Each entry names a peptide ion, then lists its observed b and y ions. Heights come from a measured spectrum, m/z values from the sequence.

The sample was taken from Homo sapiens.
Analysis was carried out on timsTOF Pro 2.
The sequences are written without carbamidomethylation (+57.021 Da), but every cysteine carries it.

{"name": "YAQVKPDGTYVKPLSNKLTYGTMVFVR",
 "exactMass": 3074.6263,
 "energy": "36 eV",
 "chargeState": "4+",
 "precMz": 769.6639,
 "mz": [235.108, 405.221, 462.235, 809.434, 824.441, 863.471, 927.519, 960.479, 972.497, 977.053, 1052.575, 1073.545, 1186.629, 1222.610, 1243.659, 1350.705],
 "abundance": [88, 51, 100, 52, 59, 14, 62, 84, 26, 56, 12, 12, 14, 45, 30, 25],
 "annotation": ["b2", "y7++", "b4", "y7", "b15++", "y15++", "y16++", "b9", "y8", "y17++", "b19++", "y9", "y10", "b11", "y22++", "b12"]}

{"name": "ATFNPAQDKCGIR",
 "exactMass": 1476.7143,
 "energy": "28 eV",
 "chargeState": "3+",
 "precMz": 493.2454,
 "mz": [317.179, 345.224, 374.692, 438.721, 474.240, 505.255, 522.766, 579.788, 633.350, 653.322, 703.846, 748.377, 876.436, 947.473, 1044.526, 1158.568],
 "abundance": [17, 4, 9, 18, 19, 40, 100, 21, 77, 10, 10, 23, 16, 30, 12, 9],
 "annotation": ["y5++", "y3", "y6++", "y7++", "y8++", "y4", "y9++", "y10++", "y5", "y11++", "y12++", "y6", "y7", "y8", "y9", "y10"]}

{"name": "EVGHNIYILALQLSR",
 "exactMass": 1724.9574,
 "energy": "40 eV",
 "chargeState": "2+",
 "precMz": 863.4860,
 "mz": [375.235, 423.199, 503.294, 537.242, 616.378, 650.326, 687.415, 800.499, 813.389, 913.583, 926.473, 1039.557, 1076.646, 1110.594, 1189.730, 1303.773],
 "abundance": [35, 34, 24, 49, 22, 36, 20, 43, 24, 33, 18, 8, 100, 29, 17, 36],
 "annotation": ["y3", "b4", "y4", "b5", "y5", "b6", "y6", "y7", "b7", "y8", "b8", "b9", "y9", "b10", "y10", "y11"]}

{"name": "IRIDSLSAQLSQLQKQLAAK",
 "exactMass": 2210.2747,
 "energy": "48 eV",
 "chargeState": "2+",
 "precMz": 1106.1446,
 "mz": [402.271, 498.303, 899.567, 984.547, 1097.631, 1184.663],
 "abundance": [52, 52, 62, 75, 27, 100],
 "annotation": ["y4", "b4", "y8", "b9", "b10", "b11"]}

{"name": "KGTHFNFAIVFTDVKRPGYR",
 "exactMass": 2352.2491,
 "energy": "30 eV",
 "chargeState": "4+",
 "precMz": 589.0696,
 "mz": [286.153, 343.174, 388.730, 416.709, 424.230, 438.264, 452.227, 492.257, 495.778, 508.769, 546.301, 571.299, 619.836, 669.370, 685.342, 725.912, 761.430, 891.986, 903.447],
 "abundance": [10, 52, 34, 59, 19, 44, 41, 18, 22, 76, 85, 17, 100, 31, 43, 9, 20, 10, 30],
 "annotation": ["b5++", "b6++", "y6++", "b7++", "b4", "y7++", "b8++", "y4", "y8++", "b9++", "y9++", "b5", "y10++", "y11++", "b6", "y12++", "y13++", "y15++", "b8"]}

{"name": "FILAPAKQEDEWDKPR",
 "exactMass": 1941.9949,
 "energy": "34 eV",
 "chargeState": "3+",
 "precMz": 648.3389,
 "mz": [261.160, 272.172, 374.244, 400.267, 445.281, 515.294, 557.301, 601.775, 665.823, 701.341, 701.373, 749.868, 772.375, 785.386, 830.416, 841.928, 945.442, 1074.485, 1113.594, 1202.544, 1330.639, 1401.676],
 "abundance": [20, 9, 16, 55, 18, 65, 19, 35, 39, 57, 25, 100, 17, 27, 35, 75, 8, 16, 38, 16, 20, 8],
 "annotation": ["b2", "y2", "b3", "y3", "b4", "y4", "b10++", "y9++", "y10++", "y11++", "y5", "y12++", "b13++", "y13++", "y6", "y14++", "y7", "y8", "b10", "y9", "y10", "y11"]}

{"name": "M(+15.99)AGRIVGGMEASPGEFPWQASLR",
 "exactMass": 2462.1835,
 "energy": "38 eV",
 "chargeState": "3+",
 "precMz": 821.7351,
 "mz": [288.203, 445.223, 644.328, 701.376, 730.337, 758.398, 910.425, 945.437, 1004.531, 1088.501, 1089.518, 1190.595, 1273.603],
 "abundance": [31, 41, 100, 41, 20, 8, 42, 92, 48, 10, 8, 45, 28],
 "annotation": ["y2", "b9++", "y11++", "b7", "b15++", "b8", "y17++", "b18++", "y8", "b21++", "b11", "y10", "b13"]}

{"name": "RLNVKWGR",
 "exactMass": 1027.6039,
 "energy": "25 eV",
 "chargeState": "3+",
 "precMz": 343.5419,
 "mz": [270.192, 384.235, 418.220, 483.304, 546.315, 611.399, 645.383],
 "abundance": [10, 100, 91, 25, 27, 39, 35],
 "annotation": ["b2", "b3", "y3", "b4", "y4", "b5", "y5"]}

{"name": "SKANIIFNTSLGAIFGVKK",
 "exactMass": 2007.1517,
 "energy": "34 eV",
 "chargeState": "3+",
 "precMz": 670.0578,
 "mz": [287.171, 374.276, 387.729, 410.258, 431.298, 514.298, 560.840, 578.366, 617.861, 627.382, 691.396, 691.450, 747.938, 774.451, 819.509, 888.494, 932.593, 1019.625, 1076.573, 1120.672, 1234.715, 1381.784],
 "abundance": [30, 96, 100, 91, 90, 48, 48, 14, 14, 70, 39, 68, 35, 77, 59, 16, 84, 38, 14, 16, 19, 38],
 "annotation": ["b3", "y3", "b7++", "y8++", "y4", "b5", "y11++", "y5", "y12++", "b6", "y13++", "y6", "y14++", "b7", "y8", "b8", "y9", "y10", "b10", "y11", "y12", "y13"]}

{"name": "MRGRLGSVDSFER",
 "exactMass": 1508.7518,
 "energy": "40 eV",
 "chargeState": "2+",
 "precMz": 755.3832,
 "mz": [501.271, 752.357, 839.389, 896.411, 1009.495],
 "abundance": [69, 49, 100, 84, 53],
 "annotation": ["b4", "y6", "y7", "y8", "y9"]}

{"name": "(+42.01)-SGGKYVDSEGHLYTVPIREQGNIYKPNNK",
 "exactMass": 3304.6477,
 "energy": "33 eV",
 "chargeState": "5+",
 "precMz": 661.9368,
 "mz": [261.156, 300.677, 372.188, 375.199, 382.208, 472.251, 535.251, 580.254, 600.346, 634.320, 636.796, 718.328, 749.346, 763.410, 768.852, 818.386, 835.952, 836.378, 876.494, 885.487, 936.010, 965.421, 990.537, 1017.542, 1022.443, 1074.084, 1158.566, 1159.501, 1215.588, 1272.130, 1353.661],
 "abundance": [19, 21, 18, 32, 19, 100, 17, 83, 27, 28, 30, 10, 25, 20, 19, 7, 33, 9, 8, 11, 13, 12, 3, 4, 15, 19, 18, 10, 3, 11, 10],
 "annotation": ["y2", "y5++", "b4", "y3", "y6++", "y4", "b5", "b11++", "y5", "b6", "b12++", "b13++", "b7", "y6", "b14++", "b15++", "y14++", "b8", "y7", "y15++", "y16++", "b9", "y8", "y17++", "b10", "y18++", "b21++", "b11", "b22++", "b23++", "b24++"]}

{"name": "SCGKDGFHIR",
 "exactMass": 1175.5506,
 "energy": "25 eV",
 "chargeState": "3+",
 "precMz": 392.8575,
 "mz": [288.203, 305.091, 315.180, 425.262, 433.186, 436.741, 465.251, 545.267, 572.330, 629.352, 744.379, 872.474, 929.495],
 "abundance": [53, 38, 57, 100, 19, 49, 58, 42, 9, 77, 52, 8, 12],
 "annotation": ["y2", "b3", "y5++", "y3", "b4", "y7++", "y8++", "y9++", "y4", "y5", "y6", "y7", "y8"]}

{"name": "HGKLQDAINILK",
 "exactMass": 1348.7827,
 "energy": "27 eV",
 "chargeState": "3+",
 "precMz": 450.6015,
 "mz": [260.197, 282.666, 323.183, 340.180, 373.281, 375.698, 432.240, 436.267, 487.324, 489.262, 564.325, 600.408, 606.869, 679.352, 750.389, 786.472, 863.473, 977.516, 1090.600],
 "abundance": [47, 44, 31, 85, 70, 68, 15, 36, 40, 100, 31, 35, 12, 12, 14, 26, 56, 12, 14],
 "annotation": ["y2", "b5++", "b3", "b6++", "y3", "b7++", "b8++", "b4", "y4", "b9++", "b5", "y5", "y11++", "b6", "b7", "y7", "b8", "b9", "b10"]}

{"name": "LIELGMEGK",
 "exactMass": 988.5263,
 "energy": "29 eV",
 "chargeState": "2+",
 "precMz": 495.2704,
 "mz": [227.175, 333.177, 356.218, 464.217, 521.239, 526.324, 634.323, 763.365, 876.450],
 "abundance": [37, 44, 38, 32, 100, 17, 57, 50, 37],
 "annotation": ["b2", "y3", "b3", "y4", "y5", "b5", "y6", "y7", "y8"]}